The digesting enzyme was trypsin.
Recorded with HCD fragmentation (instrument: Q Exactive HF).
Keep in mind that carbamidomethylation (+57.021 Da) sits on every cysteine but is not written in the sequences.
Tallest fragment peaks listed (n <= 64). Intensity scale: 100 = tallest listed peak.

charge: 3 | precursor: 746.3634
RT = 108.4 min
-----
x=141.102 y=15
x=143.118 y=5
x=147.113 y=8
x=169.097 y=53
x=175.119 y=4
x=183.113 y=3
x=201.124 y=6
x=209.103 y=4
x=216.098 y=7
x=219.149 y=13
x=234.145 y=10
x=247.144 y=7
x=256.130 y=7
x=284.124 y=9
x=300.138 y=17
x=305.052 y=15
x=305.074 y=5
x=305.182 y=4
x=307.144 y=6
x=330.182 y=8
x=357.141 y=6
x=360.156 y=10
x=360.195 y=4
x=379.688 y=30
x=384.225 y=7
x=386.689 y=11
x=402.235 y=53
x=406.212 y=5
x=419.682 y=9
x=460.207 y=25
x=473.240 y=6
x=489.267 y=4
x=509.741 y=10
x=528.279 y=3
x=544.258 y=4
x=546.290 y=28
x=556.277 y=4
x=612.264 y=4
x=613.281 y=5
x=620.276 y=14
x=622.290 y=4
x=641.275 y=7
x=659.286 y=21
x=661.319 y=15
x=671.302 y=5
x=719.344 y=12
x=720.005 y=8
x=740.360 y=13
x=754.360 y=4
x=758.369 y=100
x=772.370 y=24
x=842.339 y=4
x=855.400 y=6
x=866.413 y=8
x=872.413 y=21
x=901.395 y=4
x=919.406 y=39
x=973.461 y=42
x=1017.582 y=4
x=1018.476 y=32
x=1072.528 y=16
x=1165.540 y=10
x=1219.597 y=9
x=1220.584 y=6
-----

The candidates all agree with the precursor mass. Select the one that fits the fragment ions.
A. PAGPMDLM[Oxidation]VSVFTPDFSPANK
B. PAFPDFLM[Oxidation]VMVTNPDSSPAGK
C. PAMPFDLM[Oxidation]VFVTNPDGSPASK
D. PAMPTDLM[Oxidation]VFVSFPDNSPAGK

Candidate C, PAMPFDLM[Oxidation]VFVTNPDGSPASK. Per candidate, the matched b and y ions number 2 for A, 11 for B, 21 for C and 3 for D.

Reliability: very high, 99%
Ion assignments: 147.113 -> y1 | 234.145 -> y2 | 305.182 -> y3 | 402.235 -> y4 | 489.267 -> y5 | 546.290 -> y6 | 661.319 -> y7 | 758.369 -> y8 | 379.688 -> y8^2 | 872.413 -> y9 | 973.461 -> y10 | 1072.528 -> y11 | 1219.597 -> y12 | 169.097 -> b2 | 300.138 -> b3 | 544.258 -> b5 | 659.286 -> b6 | 772.370 -> b7 | 919.406 -> b8 | 1018.476 -> b9 | 1165.540 -> b10 | 384.225 -> y4-18 | 528.279 -> y6-18 | 641.275 -> b6-18 | 754.360 -> b7-18 | 901.395 -> b8-18 | 141.102 -> a2 | 740.360 -> precursor-18^3 | 183.113 -> int. VT-18 | 201.124 -> int. VT | 216.098 -> int. TN | 219.149 -> int. VF-28 | 247.144 -> int. VF | 256.130 -> int. SPA | 357.141 -> int. PDGS | 360.156 -> int. PFD | 360.195 -> int. LM[Oxidation]V | 473.240 -> int. PFDL | 620.276 -> int. PFDLM[Oxidation] | 719.344 -> int. PFDLM[Oxidation]V